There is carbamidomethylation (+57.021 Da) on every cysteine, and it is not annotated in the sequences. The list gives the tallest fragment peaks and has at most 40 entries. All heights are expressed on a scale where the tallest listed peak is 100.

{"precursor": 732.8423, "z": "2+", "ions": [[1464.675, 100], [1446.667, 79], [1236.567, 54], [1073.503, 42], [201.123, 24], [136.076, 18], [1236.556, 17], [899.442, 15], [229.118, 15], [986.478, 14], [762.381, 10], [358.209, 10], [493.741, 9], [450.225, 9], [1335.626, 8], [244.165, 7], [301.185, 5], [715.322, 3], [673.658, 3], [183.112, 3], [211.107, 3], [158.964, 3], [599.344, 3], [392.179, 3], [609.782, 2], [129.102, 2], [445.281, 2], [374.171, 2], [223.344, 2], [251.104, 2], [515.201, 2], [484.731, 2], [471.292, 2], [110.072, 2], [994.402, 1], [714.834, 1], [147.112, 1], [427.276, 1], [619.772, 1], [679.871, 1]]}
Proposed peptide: EVYSSHM[+31.9898]QLGGPK (0.90)
PTMs: dioxidation on M7
Matched intensity: 75%
Cleavages seen: 12 of 12
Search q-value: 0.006
Observed mass: 1463.670 Da
Annotated peaks: imm H (110.072) | y1-H2O+ (129.102) | imm Y (136.076) | y1+ (147.112) | a2+ (201.123) | b2-H2O+ (211.107) | b2+ (229.118) | y2+ (244.165) | YS internal (251.104) | y3+ (301.185) | y4+ (358.209) | b3-H2O+ (374.171) | b3+ (392.179) | y8++ (450.225) | y5+ (471.292) | y9-H2O++ (484.731) | y9++ (493.741) | y6+ (599.344) | y11-H2O++ (609.782) | y7+ (762.381) | y8+ (899.442) | y9+ (986.478) | b8+ (994.402) | y10+ (1073.503) | y11+ (1236.567) | y12+ (1335.626) | precursor+ (1464.675)

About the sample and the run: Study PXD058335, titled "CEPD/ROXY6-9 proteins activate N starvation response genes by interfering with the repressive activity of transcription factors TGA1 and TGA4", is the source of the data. Species: Arabidopsis thaliana. Sample details: strain: Col-0; material: root; treatment: biotin 150 µM, 1 h; extract: streptavidin pull-down of biotinylated proteins. Enzyme: trypsin. Measured on Q Exactive HF. These are deconvoluted peaks, so an ion of higher charge, the precursor included, can appear at its 1+ m/z.